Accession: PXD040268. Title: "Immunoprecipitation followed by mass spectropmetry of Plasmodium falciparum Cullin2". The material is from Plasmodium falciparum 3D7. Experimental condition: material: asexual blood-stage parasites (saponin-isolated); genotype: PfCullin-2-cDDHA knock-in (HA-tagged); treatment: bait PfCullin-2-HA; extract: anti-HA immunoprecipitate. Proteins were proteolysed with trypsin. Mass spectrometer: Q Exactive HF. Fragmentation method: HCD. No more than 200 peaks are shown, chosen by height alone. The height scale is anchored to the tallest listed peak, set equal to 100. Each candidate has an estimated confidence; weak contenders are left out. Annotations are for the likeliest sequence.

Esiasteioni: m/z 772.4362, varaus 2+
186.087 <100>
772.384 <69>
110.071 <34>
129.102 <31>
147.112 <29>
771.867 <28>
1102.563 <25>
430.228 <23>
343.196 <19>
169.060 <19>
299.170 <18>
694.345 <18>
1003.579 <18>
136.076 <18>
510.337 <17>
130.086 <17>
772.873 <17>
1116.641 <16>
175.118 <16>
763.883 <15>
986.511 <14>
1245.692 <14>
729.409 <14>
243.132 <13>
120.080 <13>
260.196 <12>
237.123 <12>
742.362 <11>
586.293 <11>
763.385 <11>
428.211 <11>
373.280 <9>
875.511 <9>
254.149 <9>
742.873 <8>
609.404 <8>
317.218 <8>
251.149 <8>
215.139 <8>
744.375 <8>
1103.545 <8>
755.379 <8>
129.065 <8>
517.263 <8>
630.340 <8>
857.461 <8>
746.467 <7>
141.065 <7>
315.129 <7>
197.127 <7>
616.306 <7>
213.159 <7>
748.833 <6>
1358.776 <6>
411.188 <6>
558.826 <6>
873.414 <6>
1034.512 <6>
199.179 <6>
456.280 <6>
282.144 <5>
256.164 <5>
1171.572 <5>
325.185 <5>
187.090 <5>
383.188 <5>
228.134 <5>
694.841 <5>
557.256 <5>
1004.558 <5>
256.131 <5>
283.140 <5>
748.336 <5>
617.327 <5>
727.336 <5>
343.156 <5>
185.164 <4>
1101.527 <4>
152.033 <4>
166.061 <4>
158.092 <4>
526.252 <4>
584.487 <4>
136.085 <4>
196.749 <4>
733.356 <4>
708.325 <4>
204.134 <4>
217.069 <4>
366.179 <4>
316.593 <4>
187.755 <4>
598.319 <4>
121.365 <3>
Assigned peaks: {"110.07": "immonium H", "129.10": "y1-H2O+", "130.09": "y1-NH3+", "147.11": "y1+", "158.09": "a2+", "169.06": "b2-NH3+", "186.09": "b2+", "187.09": "b2+ M+1", "215.14": "int(IE-CO)", "243.13": "int(IE)", "251.15": "int(HL)", "260.20": "y2+", "282.14": "b3-NH3+", "299.17": "b3+", "373.28": "y3+", "411.19": "b4-NH3+", "428.21": "b4+", "510.34": "y4+", "558.83": "y9++", "586.29": "b10++", "609.40": "y5+", "746.47": "y6+", "875.51": "y7+", "1034.51": "b9+", "1116.64": "y9+", "1171.57": "b10+", "1245.69": "y10+", "1358.78": "y11+"}
Call: GQIEIQEHVHLIK - confident, 99%
Mods: none; Formula: C69H114N20O20; Error: +3.9 ppm; Protein: 60S acidic ribosomal protein P0 (PF3D7_1130200, Q8II61); Species: Plasmodium falciparum; Neutral mass: 1542.858 Da; Order taken from the database: G1-Q2, I5-Q6